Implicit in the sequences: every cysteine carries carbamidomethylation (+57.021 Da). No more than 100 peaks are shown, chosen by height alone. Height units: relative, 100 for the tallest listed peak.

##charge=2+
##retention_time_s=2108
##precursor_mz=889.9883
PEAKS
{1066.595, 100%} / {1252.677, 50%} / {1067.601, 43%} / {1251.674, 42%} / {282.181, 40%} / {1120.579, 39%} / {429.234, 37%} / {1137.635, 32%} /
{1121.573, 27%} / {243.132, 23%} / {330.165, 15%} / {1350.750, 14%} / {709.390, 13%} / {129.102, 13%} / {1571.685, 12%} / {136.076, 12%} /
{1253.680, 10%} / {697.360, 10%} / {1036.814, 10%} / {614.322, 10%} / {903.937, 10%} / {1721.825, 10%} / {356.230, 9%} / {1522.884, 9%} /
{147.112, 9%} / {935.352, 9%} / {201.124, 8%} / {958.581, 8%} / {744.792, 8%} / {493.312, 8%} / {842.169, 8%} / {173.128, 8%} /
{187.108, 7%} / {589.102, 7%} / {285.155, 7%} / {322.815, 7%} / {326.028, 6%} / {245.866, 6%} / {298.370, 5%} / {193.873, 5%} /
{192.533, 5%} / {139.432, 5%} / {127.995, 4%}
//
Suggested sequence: VSLEVNAPFLTDAFKK (prob. 0.99)
Formula: C83H131N19O24; Calculated mass: 1777.9614 Da; Mass error: +0.3 ppm; Explained intensity: 67%; Backbone bonds with an ion: 8 of 15; Neutral mass: 1777.962 Da
Annotated peaks: 147.112 -> y1, 493.312 -> y4, 709.390 -> y6, 1066.595 -> y9, 1137.635 -> y10, 1251.674 -> y11, 1350.750 -> y12, 187.108 -> b2, 429.234 -> b4, 129.102 -> y1-H2O, 282.181 -> b3-H2O, 173.128 -> internal SL-CO, 201.124 -> internal SL, 243.132 -> internal LE, 285.155 -> internal VNA, 330.165 -> internal SLE, 1067.601 -> y9 M+1, 1252.677 -> y11 M+1, 1253.680 -> y11 M+2

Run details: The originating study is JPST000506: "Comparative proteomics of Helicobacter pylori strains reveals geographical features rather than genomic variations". Experimental condition: organism: Helicobacter pylori. Protein cleavage by trypsin.